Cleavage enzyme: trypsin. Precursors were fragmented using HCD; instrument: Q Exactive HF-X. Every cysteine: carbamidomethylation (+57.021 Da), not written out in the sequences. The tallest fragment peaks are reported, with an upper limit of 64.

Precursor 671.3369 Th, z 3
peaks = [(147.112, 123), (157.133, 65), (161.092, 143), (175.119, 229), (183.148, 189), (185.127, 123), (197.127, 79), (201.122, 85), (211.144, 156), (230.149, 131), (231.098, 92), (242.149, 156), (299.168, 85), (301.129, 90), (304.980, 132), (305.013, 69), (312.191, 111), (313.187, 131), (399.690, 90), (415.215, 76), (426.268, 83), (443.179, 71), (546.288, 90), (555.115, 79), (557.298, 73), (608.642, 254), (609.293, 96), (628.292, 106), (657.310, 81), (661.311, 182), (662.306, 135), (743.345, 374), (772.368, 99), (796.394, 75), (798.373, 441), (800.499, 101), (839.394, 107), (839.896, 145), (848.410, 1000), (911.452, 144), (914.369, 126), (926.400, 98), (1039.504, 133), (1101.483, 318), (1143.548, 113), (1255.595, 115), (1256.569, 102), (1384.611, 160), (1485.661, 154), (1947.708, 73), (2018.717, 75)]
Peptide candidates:
#1 STKPLTESEQIHDEIER: 0.99
Modified residues: none | Molecular formula: C84H138N24O33 | Mass error: +1.5 ppm | Share of listed intensity explained: 64% | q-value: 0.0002
Explained peaks:
  161.092 a2
  175.119 y1
  183.148 int. PL-CO
  211.144 int. PL
  230.149 int. TK
  231.098 int. TE
  242.149 int. QI
  299.168 b3-H2O
  312.191 int. PLT
  399.690 y6²⁺
  546.288 y4
  608.642 y15³⁺
  628.292 y10²⁺
  657.310 int. PLTESE
  661.311 y5
  743.345 y12²⁺
  798.373 y6
  839.394 y14-H2O²⁺
  839.896 y14-NH3²⁺
  848.410 y14²⁺
  911.452 y7
  1039.504 y8
  1255.595 y10
  1384.611 y11
  1485.661 y12